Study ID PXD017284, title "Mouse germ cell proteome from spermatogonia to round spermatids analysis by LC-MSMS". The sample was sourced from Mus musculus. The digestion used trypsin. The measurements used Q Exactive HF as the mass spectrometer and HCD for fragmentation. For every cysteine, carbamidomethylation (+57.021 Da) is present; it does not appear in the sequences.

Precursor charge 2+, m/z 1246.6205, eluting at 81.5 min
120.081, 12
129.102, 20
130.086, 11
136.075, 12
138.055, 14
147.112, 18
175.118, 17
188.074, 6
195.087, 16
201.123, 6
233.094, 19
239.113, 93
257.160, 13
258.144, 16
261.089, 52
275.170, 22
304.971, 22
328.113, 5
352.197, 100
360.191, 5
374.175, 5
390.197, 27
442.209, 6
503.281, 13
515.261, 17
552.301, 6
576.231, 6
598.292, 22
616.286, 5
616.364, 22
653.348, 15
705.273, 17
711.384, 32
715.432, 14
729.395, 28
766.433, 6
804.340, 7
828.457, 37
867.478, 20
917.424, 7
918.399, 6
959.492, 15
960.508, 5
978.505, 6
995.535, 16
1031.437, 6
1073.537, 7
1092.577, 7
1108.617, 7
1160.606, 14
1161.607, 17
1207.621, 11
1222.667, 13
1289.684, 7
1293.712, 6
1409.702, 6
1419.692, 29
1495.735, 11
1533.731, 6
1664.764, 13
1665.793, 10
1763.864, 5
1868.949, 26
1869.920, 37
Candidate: THLYTLVMNPDDTFEVLIDQK (confidence 0.99)
Modified residues: none
Theoretical neutral mass: 2491.2305 Da
Precursor mass error: -1.6 ppm
Intensity explained: 61%
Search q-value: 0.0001
Protein match: Calmegin (Clgn, P52194)
Taxon: Mus musculus
Explained peaks: 120.081 F immonium | 129.102 y1-H2O | 130.086 y1-NH3 | 136.075 Y immonium | 147.112 y1 | 239.113 b2 | 257.160 y2-H2O | 258.144 y2-NH3 | 275.170 y2 | 328.113 int(PDD) | 352.197 b3 | 390.197 y3 | 442.209 int(VMNP) | 503.281 y4 | 515.261 b4 | 576.231 int(PDDTF) | 598.292 b5-H2O | 616.364 y5 | 705.273 int(PDDTFE) | 711.384 b6-H2O | 715.432 y6 | 729.395 b6 | 828.457 b7 | 959.492 b8 | 1073.537 b9 | 1092.577 y9 | 1207.621 y10 | 1419.692 y12 | 1533.731 y13 | 1664.764 y14 | 1763.864 y15